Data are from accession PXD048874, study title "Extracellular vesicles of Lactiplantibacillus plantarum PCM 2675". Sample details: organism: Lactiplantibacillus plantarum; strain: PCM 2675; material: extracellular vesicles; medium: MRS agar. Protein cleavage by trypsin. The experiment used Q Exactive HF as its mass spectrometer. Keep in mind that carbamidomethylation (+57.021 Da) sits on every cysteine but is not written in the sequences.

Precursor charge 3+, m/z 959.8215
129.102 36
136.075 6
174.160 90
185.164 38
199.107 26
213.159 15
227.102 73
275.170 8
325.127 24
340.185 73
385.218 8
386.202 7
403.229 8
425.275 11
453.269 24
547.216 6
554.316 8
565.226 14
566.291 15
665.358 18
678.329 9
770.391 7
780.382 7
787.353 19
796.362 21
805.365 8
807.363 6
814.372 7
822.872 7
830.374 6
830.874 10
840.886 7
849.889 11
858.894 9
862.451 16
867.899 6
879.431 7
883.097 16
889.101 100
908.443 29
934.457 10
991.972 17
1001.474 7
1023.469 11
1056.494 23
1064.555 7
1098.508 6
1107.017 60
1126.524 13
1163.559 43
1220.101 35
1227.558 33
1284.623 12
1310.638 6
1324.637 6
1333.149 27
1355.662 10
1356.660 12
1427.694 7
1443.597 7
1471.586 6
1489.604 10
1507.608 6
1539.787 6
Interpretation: LVPELLTEDNVDLAKGFDGADVYQQK
Confidence: near certain
Molecular formula: C128H201N31O44 | Theoretical neutral mass: 2876.4444 Da | Precursor error: -0.6 ppm | Intensity explained: 61% | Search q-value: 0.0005 | Measured neutral mass: 2876.443 Da | Order not fixed by the main ion series: L1-V2, N10-D12, L13-A14, G16-F17, G19-A20, Q25-K26
Marked peaks:
- 129.102: y1-H2O
- 136.075: imm. Y
- 185.164: a2
- 213.159: b2
- 275.170: y2
- 340.185: int(PEL)
- 385.218: y3-H2O
- 386.202: y3-NH3
- 403.229: y3
- 453.269: int(PELL)
- 554.316: int(PELLT)
- 566.291: y4
- 665.358: y5
- 678.329: y12^2
- 770.391: y14^2
- 780.382: y6
- 889.101: y24^3
- 908.443: y8
- 934.457: y17^2
- 991.972: y18^2
- 1023.469: y9
- 1056.494: y19^2
- 1098.508: y20-NH3^2
- 1107.017: y20^2
- 1163.559: y21^2
- 1220.101: y22^2
- 1227.558: y11
- 1284.623: y23^2
- 1324.637: y24-NH3^2
- 1333.149: y24^2
- 1355.662: y12
- 1356.660: y12+i
- 1539.787: y14